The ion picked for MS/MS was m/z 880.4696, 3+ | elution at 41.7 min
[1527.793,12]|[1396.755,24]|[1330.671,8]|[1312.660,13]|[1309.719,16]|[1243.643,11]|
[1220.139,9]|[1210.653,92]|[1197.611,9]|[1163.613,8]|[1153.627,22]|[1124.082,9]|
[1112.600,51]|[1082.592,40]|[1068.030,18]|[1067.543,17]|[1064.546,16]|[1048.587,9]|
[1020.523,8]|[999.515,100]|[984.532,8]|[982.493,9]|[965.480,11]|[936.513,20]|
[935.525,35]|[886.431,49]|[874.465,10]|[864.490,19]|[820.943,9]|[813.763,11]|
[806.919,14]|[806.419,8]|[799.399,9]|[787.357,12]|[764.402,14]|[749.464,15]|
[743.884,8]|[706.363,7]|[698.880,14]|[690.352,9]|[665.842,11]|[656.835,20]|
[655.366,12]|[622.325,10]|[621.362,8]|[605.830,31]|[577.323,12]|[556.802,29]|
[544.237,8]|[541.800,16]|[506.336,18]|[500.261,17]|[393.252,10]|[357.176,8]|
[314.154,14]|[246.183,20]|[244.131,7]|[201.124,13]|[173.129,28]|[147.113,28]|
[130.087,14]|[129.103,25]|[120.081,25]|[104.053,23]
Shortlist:
  SLNNDKDVIIMSVGAFADKDLFVK (0.99)
Elemental formula: C118H191N29O37S
Calculated monoisotopic mass: 2638.3676 Da
Precursor error: +7.3 ppm
Share of listed intensity explained: 88%
Bond coverage: 20 of 23
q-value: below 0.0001
Source protein: L-aspartate dehydrogenase (nadX, Q6LZ92)
Protein positions: 83-106
Precursor neutral mass: 2638.387 Da
Residues whose order the peaks leave open: S1-L2, N3-D5
Explained peaks: 147.11 y1 +K | 246.18 y2 +V | 393.25 y3 +F | 506.34 y4 +L | 621.36 y5 +D | 749.46 y6 +K | 864.49 y7 +D | 935.53 y8 +A | 1082.59 y9 +F | 541.80 y9 2+ | 1153.63 y10 +A | 577.32 y10 2+ | 1210.65 y11 +G | 605.83 y11 2+ | 1309.72 y12 +V | 655.37 y12 2+ | 1396.76 y13 +S | 698.88 y13 2+ | 1527.79 y14 +M | 764.40 y14 2+ | 820.94 y15 2+ +I | 984.53 y18 2+ +DVI | 1048.59 y19 2+ +K | 1220.14 y22 2+ +NND | 813.76 y22 3+ | 201.12 b2 +SL | 544.24 b5 +NND | 787.36 b7 +KD | 886.43 b8 +V | 999.52 b9 +I | 500.26 b9 2+ | 1112.60 b10 +I | 556.80 b10 2+ | 1243.64 b11 +M | 622.33 b11 2+ | 1330.67 b12 +S | 665.84 b12 2+ | 743.88 b14 2+ +VG | 1067.54 b20 2+ | 1124.08 b21 2+ +L | 1197.61 b22 2+ +F | 129.10 y1-H2O | 130.09 y1-NH3 | 982.49 b9-NH3 | 1312.66 b12-H2O | 656.84 b12-H2O 2+ | 706.36 b13-H2O 2+ | 173.13 a2 | 874.47 precursor-H2O 3+ | 244.13 internal DK | 104.05 imm(M) | 120.08 imm(F)

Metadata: Species in the dataset: Nitratidesulfovibrio vulgaris str. Hildenborough and Methanococcus maripaludis S2. Sample conditions: material: whole cells; medium: CCMA medium, anaerobic, 37 °C; time: stationary phase. The sample was digested using trypsin. Spectra from Orbitrap Exploris 480, fragmentation method HCD.